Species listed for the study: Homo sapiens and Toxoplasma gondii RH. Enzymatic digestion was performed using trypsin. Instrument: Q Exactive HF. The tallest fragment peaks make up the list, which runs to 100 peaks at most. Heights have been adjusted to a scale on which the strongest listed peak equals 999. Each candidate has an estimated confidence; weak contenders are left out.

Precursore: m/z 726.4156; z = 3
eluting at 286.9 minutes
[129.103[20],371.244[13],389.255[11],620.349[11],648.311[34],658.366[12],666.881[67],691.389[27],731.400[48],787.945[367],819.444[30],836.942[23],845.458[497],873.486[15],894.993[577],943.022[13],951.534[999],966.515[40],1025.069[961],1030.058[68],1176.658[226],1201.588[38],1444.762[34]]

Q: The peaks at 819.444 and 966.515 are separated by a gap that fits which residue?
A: That is a gap of 147.071, so it matches phenylalanine (F) (residue mass 147.068).

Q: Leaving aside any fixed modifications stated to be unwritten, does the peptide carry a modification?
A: No modifications to list.

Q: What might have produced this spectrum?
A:
1) KFLVDIERPLFQAFAQVR 99%

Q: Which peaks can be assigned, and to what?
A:
371.244	b(3)-H2O
389.255	b(3)
620.349	y(5)
658.366	y(11)-NH3++
666.881	y(11)++
691.389	y(6)
731.400	y(12)++
787.945	y(13)++
819.444	y(7)
836.942	y(14)-NH3++
845.458	y(14)++
894.993	y(15)++
943.022	y(16)-NH3++
951.534	y(16)++
966.515	y(8)
1025.069	y(17)++
1176.658	y(10)
1444.762	y(12)-NH3

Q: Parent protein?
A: Pyrophosphate--fructose 6-phosphate 1-phosphotransferase (BN1205_067980, B9Q857, Toxoplasma gondii), residues 542 to 559.